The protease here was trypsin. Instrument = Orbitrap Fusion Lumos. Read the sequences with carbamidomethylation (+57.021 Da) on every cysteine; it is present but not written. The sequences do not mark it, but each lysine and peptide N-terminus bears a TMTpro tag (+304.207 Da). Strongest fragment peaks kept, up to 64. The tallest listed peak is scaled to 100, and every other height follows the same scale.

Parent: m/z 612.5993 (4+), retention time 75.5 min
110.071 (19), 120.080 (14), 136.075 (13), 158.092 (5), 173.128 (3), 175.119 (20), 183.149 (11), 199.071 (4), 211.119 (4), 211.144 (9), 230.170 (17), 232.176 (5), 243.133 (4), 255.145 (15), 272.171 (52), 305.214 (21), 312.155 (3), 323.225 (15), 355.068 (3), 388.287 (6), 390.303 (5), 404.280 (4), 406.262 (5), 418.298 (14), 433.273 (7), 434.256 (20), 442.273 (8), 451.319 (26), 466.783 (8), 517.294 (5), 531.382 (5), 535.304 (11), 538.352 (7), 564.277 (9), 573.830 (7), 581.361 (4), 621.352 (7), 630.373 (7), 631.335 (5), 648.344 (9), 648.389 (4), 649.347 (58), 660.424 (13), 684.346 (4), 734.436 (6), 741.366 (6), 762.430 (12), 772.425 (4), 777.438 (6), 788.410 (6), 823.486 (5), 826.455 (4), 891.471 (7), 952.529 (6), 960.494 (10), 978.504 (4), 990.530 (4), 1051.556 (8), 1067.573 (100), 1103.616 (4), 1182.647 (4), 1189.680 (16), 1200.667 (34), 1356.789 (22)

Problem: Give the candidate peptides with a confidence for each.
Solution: ETNLESLPLVDTHSKR - 0.99

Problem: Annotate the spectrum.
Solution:
mz,ion
649.347,b3
1356.789,y9
305.214,cleaved tag
434.256,b1
175.119,y1
110.071,imm H
762.430,b4
535.304,b2
960.494,b6-H2O
466.783,y5++
573.830,y7++
630.373,y8++
621.352,a3
891.471,b5
734.436,a4
406.262,a1
158.092,y1-NH3
517.294,b2-H2O
631.335,b3-H2O
978.504,b6

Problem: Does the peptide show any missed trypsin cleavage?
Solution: Yes; the enzyme missed 1, after K15.

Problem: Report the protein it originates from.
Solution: Vimentin (Vim, P20152), residues 425 to 440.

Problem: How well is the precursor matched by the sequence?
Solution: The calculated value is m/z 612.5992, and the resulting error is +0.2 ppm.

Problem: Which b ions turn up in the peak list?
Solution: b1, b2, b3, b4, b5 and b6.